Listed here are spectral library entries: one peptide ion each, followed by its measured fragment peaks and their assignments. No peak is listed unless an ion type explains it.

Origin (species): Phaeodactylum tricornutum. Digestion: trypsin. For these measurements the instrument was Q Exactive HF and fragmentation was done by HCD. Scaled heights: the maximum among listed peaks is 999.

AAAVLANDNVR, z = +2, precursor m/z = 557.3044
[
1) 112.087   115 [imm R-NH3]
2) 115.087   232 [a2]
3) 143.082   494 [b2]
4) 143.118   235 [int. AV-CO]
5) 157.134   85 [int. LA-CO]
6) 158.092   129 [y1-NH3]
7) 171.113   89 [int. AV]
8) 175.119   999 [y1]
9) 185.129   72 [int. LA]
10) 185.165   125 [int. VL-CO]
11) 186.124   69 [a3]
12) 213.161   26 [int. VL]
13) 214.119   719 [b3]
14) 242.151   40 [int. AAV]
15) 274.188   30 [y2]
16) 284.196   25 [int. AVL]
17) 285.193   159 [a4]
18) 313.187   122 [b4]
19) 371.201   43 [y3-NH3]
20) 388.230   227 [y3]
21) 503.256   42 [y4]
22) 600.277   31 [y5-NH3]
23) 617.303   215 [y5]
24) 688.337   563 [y6]
25) 801.422   666 [y7]
26) 900.497   126 [y8]
27) 971.527   66 [y9]
]
Estimated probability: 0.99

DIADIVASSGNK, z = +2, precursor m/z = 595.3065
[
1) 129.102   596 [y1-H2O]
2) 130.087   147 [y1-NH3]
3) 147.113   285 [y1]
4) 201.124   999 [a2]
5) 229.118   343 [b2]
6) 261.159   77 [y2]
7) 300.157   96 [b3]
8) 405.209   77 [y4]
9) 563.278   125 [y6]
10) 662.344   114 [y7]
]
Estimated probability: 0.99

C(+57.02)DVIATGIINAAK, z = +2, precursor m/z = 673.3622
[
1) 129.102   132 [y1-H2O]
2) 130.087   70 [y1-NH3]
3) 133.043   221 [a1]
4) 147.113   119 [y1]
5) 157.133   64 [int. IA-CO]
6) 185.128   81 [int. IA]
7) 199.180   102 [int. II-CO]
8) 201.123   60 [y2-NH3]
9) 218.151   60 [y2]
10) 227.175   245 [int. II]
11) 276.065   999 [b2]
12) 299.174   59 [int. INA]
13) 347.138   292 [a3]
14) 375.132   624 [b3]
15) 403.232   220 [y4]
16) 516.314   89 [y5]
17) 686.414   85 [y7]
18) 787.465   106 [y8]
19) 858.503   230 [y9]
20) 971.596   75 [y10]
]
Estimated probability: 0.99